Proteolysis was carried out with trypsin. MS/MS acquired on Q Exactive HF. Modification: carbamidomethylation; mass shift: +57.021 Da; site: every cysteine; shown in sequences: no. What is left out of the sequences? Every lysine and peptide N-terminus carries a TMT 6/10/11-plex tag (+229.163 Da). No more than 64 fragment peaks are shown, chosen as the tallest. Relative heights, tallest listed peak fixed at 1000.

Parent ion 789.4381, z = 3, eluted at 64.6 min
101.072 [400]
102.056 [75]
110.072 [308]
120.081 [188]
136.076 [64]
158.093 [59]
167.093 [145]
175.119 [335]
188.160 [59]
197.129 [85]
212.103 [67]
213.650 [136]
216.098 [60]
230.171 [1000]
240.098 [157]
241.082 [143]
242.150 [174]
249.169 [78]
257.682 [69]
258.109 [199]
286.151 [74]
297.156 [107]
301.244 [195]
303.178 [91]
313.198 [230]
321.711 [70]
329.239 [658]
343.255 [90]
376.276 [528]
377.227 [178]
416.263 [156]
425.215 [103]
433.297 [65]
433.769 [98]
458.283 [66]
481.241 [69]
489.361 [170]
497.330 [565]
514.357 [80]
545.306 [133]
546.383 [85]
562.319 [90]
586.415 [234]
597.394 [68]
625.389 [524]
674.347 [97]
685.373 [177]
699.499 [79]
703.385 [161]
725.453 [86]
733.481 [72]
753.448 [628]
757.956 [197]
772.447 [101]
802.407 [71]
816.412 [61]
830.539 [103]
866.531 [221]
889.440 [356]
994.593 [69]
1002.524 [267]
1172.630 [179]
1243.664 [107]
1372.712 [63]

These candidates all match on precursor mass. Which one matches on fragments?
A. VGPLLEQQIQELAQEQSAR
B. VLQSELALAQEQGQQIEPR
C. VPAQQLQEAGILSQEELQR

The answer is VPAQQLQEAGILSQEELQR, option C. Matches (b and y ions) = 2 for A, 2 for B and 17 for C.

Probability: 99%
Assignments:
y1 +R: 175.119
y2 +Q: 303.178
y3 +L: 416.263
y4 +E: 545.306
y5 +E: 674.347
y6 +Q: 802.407
y7 +S: 889.440
y8 +L: 1002.524
y10 +GI: 1172.630
y11 +A: 1243.664
y12 +E: 1372.712
b1 +V: 329.239
b3 +PA: 497.330
b4 +Q: 625.389
b5 +Q: 753.448
b6 +L: 866.531
b7 +Q: 994.593
y1-NH3: 158.093
y2-NH3: 286.151
a1: 301.244
a4: 597.394
a5: 725.453
int(SQ): 216.098
int(QE-H2O): 240.098
int(QL): 242.150
int(QE): 258.109
int(PAQ): 297.156
int(PAQQ): 425.215
Q immonium: 101.072
E immonium: 102.056
intact tag: 230.171